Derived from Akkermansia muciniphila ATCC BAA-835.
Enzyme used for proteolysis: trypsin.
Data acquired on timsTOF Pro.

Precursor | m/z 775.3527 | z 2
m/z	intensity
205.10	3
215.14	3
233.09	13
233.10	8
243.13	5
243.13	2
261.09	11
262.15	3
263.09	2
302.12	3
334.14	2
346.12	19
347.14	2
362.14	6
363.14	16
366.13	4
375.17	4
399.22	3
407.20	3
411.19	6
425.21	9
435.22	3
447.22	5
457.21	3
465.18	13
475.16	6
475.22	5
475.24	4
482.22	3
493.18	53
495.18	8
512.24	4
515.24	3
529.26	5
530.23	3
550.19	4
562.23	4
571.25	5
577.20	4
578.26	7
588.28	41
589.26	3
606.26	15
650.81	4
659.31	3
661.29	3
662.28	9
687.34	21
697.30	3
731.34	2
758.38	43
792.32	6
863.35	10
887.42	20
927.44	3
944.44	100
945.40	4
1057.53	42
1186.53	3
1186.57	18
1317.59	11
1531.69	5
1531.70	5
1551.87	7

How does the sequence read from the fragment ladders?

Precursor m/z = 775.3527, charge = 2+, neutral mass = 1548.691 Da.

y ladder, starting at 19.018 for water plus a proton, read from the C-terminus:
y2 262.15: +243.13 = a gap that may be D + K, or R + S (this step gives no order)
y3 425.21: +163.06 = Y
y4 588.28: +163.07 = Y
y5 687.34: +99.06 = V
y6 758.38: +71.04 = A
y7 887.42: +129.04 = E
y8 944.44: +57.02 = G
y9 1057.53: +113.09 = L/I
y10 1186.57: +129.04 = E
y11 1317.59: +131.02 = M
The gap from the last y ion to the whole peptide (MH+) is 232.11, which corresponds to a gap that may be M + T (this step gives no order)

b ions: N-terminus first, starting mass one proton (1.007):
b2 233.10: +232.09 = a gap that may be M + T (this step gives no order)
b4 493.18: +260.08 = a gap that may be E + M (this step gives no order)
b5 606.26: +113.08 = L/I
b ion 792.32: +186.06 = a gap that may be W, or A + D, or E + G (this step gives no order)
b ion 863.35: +71.03 = A

Partial sequence: [232.09]MELGEAVYY[243.13]. L = Leu or Ile.

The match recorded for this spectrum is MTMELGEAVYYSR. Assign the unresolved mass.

232.09 = MT (calculated 232.088)
243.13 = SR (calculated 243.133)
Whole peptide: calculated 1548.695 Da, measured 1548.691.

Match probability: 99%
Ions assigned:
262.15: y2
425.21: y3
588.28: y4
687.34: y5
758.38: y6
887.42: y7
944.44: y8
1057.53: y9
529.26: y9^2+
1186.57: y10
1317.59: y11
659.31: y11^2+
233.10: b2
493.18: b4
606.26: b5
792.32: b7
863.35: b8
407.20: y3-H2O
571.25: y4-NH3
650.81: y11-NH3^2+
346.12: b3-H2O
475.16: b4-H2O
205.10: a2
465.18: a4
578.26: a5
215.14: int. EL-CO
243.13: int. EL
261.09: int. ME
362.14: int. TME
475.22: int. TMEL